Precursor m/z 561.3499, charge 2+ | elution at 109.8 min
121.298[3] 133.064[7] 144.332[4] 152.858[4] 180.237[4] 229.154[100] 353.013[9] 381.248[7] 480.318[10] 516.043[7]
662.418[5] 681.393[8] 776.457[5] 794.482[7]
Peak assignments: y2 = 229.154; b7 = 681.393; b8 = 794.482; b8-18 = 776.457; int PGLL = 381.248; int PGLLV = 480.318
Proposed peptide: VTVNPGLLVPL [85%] or something else [15%]
Modifications: none
Monoisotopic mass: 1120.6856 Da
Precursor mass error: -0.3 ppm
Explained intensity: 76%
Backbone bonds with an ion: 3 of 10
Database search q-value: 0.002
Order not fixed by the main ion series: V1-L7, P10-L11

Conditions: The analysed material came from Arabidopsis thaliana. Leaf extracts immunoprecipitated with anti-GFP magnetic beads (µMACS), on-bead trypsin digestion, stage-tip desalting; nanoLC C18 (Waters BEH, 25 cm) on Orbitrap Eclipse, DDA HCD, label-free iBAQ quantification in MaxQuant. Recorded for this sample: material: leaf; extract: anti-GFP immunoprecipitate, on-bead tryptic digest. Digestion enzyme: trypsin.